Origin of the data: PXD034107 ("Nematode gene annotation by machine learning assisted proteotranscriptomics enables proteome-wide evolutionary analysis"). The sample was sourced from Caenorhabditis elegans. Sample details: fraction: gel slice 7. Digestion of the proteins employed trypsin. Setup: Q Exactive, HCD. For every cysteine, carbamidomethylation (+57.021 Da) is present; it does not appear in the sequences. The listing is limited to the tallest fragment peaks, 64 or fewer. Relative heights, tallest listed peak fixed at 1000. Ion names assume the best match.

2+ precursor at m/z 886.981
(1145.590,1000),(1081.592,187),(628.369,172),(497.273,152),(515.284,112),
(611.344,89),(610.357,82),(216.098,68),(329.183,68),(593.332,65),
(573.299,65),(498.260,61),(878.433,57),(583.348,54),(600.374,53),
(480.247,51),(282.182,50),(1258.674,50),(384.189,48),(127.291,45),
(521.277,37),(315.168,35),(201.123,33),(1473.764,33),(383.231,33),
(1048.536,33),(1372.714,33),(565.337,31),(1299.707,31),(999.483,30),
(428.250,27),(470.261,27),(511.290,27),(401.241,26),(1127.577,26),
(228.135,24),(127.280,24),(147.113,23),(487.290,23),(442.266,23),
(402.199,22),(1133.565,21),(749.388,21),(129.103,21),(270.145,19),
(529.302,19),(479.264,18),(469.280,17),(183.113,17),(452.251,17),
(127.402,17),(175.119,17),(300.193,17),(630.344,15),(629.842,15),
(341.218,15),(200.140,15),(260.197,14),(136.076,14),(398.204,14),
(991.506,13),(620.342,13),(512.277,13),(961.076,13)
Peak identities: y1 +K at 147.113 | y2 +I at 260.197 | y4 +NM(+15.99) at 521.277 | y5 +V at 620.342 | y6 +E at 749.388 | y7 +E at 878.433 | y8 +I at 991.506 | y9 +G at 1048.536 | y10 +P at 1145.590 | y10(2+) at 573.299 | y11 +I at 1258.674 | y11(2+) at 629.842 | y12 +N at 1372.714 | y13 +T at 1473.764 | b2 +LS at 201.123 | b3 +V at 300.193 | b4 +T at 401.241 | b5 +N at 515.284 | b6 +I at 628.369 | y1-18 at 129.103 | y10-64 at 1081.592 | y10-18 at 1127.577 | b2-18 at 183.113 | b3-18 at 282.182 | b4-18 at 383.231 | b5-18 at 497.273 | b5-17 at 498.260 | b6-18 at 610.357 | b6-17 at 611.344 | a5 at 487.290 | a6 at 600.374 | int NI-28 at 200.140 | int TN at 216.098 | int NI at 228.135 | int VTN at 315.168 | int TNI at 329.183 | int SVTN at 402.199 | int VTNI at 428.250 | y11(2+)+i at 630.344
ID: LSVTNIPGIEEVNM(+15.99)IK, probability 99%
Elemental formula: C77H133N19O26S
Calculated mass: 1771.9390 Da
Explained intensity: 81%
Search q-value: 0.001
Organism: Caenorhabditis elegans